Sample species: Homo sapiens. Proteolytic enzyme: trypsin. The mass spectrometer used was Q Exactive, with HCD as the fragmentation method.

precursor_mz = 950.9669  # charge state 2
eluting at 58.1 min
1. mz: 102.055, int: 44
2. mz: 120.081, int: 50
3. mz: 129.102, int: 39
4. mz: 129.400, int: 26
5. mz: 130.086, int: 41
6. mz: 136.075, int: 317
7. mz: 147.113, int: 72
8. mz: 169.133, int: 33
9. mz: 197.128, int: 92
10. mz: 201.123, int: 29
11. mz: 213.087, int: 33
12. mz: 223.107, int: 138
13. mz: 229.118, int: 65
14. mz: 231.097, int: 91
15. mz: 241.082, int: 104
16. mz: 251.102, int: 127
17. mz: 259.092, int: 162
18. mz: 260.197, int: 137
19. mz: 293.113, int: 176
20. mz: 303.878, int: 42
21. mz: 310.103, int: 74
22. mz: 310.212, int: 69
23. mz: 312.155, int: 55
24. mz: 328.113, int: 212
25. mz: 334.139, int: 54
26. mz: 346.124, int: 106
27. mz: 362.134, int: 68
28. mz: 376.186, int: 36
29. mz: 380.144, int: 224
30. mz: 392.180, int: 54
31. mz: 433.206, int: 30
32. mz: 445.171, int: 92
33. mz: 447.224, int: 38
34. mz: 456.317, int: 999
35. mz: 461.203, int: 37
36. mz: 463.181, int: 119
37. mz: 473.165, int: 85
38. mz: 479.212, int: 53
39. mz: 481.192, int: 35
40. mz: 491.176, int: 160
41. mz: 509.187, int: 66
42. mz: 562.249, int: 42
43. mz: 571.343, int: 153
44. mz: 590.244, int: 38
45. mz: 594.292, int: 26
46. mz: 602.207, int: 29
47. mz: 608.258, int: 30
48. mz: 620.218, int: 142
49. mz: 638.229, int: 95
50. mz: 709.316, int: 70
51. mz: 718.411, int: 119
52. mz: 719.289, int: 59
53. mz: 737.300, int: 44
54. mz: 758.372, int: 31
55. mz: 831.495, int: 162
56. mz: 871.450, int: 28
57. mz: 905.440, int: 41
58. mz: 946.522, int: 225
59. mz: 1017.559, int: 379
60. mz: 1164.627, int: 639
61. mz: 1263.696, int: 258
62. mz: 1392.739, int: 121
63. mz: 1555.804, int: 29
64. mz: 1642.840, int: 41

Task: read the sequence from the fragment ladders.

The precursor sits at m/z 950.9669 with charge 2+, so the neutral mass is 1899.919 Da.

y ladder, read from the C-terminal end, beginning with water plus a proton (19.018):
y1 147.113: +128.095 = K
y2 260.197: +113.084 = L/I
y4 456.317: +196.120 = a gap that may be P + V (this step gives no order)
y5 571.343: +115.026 = D
y6 718.411: +147.068 = F
y7 831.495: +113.084 = L/I
y8 946.522: +115.027 = D
y9 1017.559: +71.037 = A
y10 1164.627: +147.068 = F
y11 1263.696: +99.069 = V
y12 1392.739: +129.043 = E
y13 1555.804: +163.065 = Y
y14 1642.840: +87.036 = S
From the end of the y ladder to the whole peptide (MH+): 258.09 = maybe E + E

b fragments, read from the N-terminus, starting with one proton (1.007):
b2 259.092: +258.085 = maybe E + E
b3 346.124: +87.032 = S
b4 509.187: +163.063 = Y
b5 638.229: +129.042 = E
b6 737.300: +99.071 = V

These steps get as far as [258.085]SYEVFADLFD[196.120]LK, leaving the gaps open. I and L are not distinguished.

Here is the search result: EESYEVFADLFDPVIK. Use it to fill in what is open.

258.085 = EE (calculated 258.085)
196.120 = PV (calculated 196.121)
Its calculated mass is 1899.914 Da, and the precursor gives 1899.919.

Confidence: 99%
Fragment annotation: 147.113 = y1, 260.197 = y2, 456.317 = y4, 571.343 = y5, 718.411 = y6, 831.495 = y7, 946.522 = y8, 1017.559 = y9, 1164.627 = y10, 1263.696 = y11, 1392.739 = y12, 1555.804 = y13, 1642.840 = y14, 259.092 = b2, 346.124 = b3, 509.187 = b4, 638.229 = b5, 737.300 = b6, 129.102 = y1-H2O, 130.086 = y1-NH3, 241.082 = b2-H2O, 328.113 = b3-H2O, 491.176 = b4-H2O, 620.218 = b5-H2O, 719.289 = b6-H2O, 102.055 = a1, 231.097 = a2, 481.192 = a4, 169.133 = internal PV-CO, 197.128 = internal PV, 201.123 = internal EV-CO, 213.087 = internal DP, 223.107 = internal SY-CO, 229.118 = internal EV, 251.102 = internal SY, 293.113 = internal YE, 310.212 = internal PVI, 312.155 = internal DPV, 334.139 = internal FAD, 362.134 = internal ESY-H2O, 376.186 = internal EVF, 380.144 = internal ESY, 392.180 = internal YEV, 433.206 = internal VFAD, 447.224 = internal EVFA, 479.212 = internal SYEV, 120.081 = F immonium, 136.075 = Y immonium